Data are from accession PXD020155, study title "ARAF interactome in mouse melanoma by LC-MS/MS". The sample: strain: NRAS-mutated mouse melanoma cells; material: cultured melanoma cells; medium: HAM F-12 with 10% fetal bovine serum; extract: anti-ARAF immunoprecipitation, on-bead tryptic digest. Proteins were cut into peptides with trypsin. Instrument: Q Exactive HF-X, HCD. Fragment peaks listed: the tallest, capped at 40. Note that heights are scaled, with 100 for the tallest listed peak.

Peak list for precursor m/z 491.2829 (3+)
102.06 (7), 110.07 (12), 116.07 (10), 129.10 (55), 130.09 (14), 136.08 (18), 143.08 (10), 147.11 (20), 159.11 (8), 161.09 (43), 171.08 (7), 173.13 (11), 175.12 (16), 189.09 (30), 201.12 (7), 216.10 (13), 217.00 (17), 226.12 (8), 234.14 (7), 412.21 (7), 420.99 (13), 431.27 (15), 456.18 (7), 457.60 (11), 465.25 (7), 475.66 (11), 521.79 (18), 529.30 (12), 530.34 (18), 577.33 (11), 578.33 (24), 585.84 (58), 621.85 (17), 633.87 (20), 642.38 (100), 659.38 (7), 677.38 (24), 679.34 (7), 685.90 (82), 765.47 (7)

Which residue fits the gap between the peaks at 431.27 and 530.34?
Measured gap 99.07 versus residue mass 99.07: a match to valine (V).

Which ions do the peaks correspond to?
imm. E at 102.06; y1-H2O at 129.10; y1-NH3 at 130.09; y1 at 147.11; a2 at 161.09; b2-H2O at 171.08; int SL-CO at 173.13; b2 at 189.09; int SL at 201.12; y3 at 431.27; y11^3 at 457.60; y8^2 at 529.30; y4 at 530.34; y9-NH3^2 at 577.33; y9^2 at 585.84; y10-NH3^2 at 633.87; y10^2 at 642.38; y5 at 659.38; y11-NH3^2 at 677.38; y11^2 at 685.90

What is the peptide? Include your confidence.
TSLLRQNEVQRK (confidence 99%)